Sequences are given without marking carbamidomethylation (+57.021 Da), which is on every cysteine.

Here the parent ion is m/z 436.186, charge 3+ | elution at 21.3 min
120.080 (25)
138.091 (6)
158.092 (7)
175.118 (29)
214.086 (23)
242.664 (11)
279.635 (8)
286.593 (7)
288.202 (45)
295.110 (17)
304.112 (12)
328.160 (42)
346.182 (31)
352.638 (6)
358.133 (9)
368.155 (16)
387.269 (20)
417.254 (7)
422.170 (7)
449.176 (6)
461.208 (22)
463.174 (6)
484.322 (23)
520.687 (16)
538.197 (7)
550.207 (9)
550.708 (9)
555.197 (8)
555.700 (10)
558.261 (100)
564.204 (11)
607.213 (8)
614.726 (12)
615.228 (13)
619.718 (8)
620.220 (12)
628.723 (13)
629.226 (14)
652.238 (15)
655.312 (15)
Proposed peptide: FM(ox)QDNPPDNGR
Reliability: 99%
Could also be: none in contention
Elemental formula: C53H79N17O20S
Backbone bonds with an ion: 7 of 10
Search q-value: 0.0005
Protein: Uncharacterized protein (NVIE_005910, A0A060HGU1)
Position in protein: 934-944
Taxon: Nitrososphaera viennensis
Measured neutral mass: 1305.536 Da
Order taken from the database: F1-M2, Q3-D4, N9-G10
Peak assignments:
mz,ion
120.080,immonium F
158.092,y1-17
175.118,y1
279.635,y5(2+)
295.110,b2
328.160,y6(2+)
346.182,y3
358.133,internal QDN
461.208,y4
538.197,b4
558.261,y5
652.238,b5
655.312,y6

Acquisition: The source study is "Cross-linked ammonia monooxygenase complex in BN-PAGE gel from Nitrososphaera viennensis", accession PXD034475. Source organism: Nitrososphaera viennensis EN76. Membranes from ultracentrifugation, DDM extraction, BN-PAGE; AMO band cut and cross-linked in-gel with DSSO, trypsin digestion; nano-LC (UltiMate 3000 RSLC) on Q Exactive HF-X, with or without FAIMS at CV -40/-55/-70 V. Recorded for this sample: strain: EN76; material: membrane protein complex (ammonia monooxygenase band); treatment: DSSO cross-linking; medium: freshwater medium with ammonium chloride and pyruvate, continuous culture; extract: DDM membrane extract, BN-PAGE band 7. The protease used was trypsin. Fragmentation | HCD.